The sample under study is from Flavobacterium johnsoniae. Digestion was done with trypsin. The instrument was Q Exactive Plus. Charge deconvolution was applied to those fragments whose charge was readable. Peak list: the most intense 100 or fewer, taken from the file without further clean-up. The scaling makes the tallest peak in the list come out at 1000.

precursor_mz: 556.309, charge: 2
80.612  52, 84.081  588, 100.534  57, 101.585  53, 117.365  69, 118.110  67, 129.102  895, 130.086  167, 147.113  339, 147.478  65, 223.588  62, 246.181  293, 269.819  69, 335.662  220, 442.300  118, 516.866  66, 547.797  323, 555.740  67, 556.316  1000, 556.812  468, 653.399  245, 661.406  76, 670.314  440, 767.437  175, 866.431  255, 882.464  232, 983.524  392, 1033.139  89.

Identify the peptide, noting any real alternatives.
KTDNPNPVVK
Match probability: 0.99
Not ruled out: nothing close

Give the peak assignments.
ion	m/z
imm. K-NH3	84.081
y1-H2O	129.102
y1-NH3	130.086
y1	147.113
y2	246.181
b6++	335.662
y4	442.300
precursor-NH3++	547.797
y6	653.399
b6	670.314
y7	767.437
b8	866.431
y8	882.464
y9	983.524

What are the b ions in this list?
b6 and b8.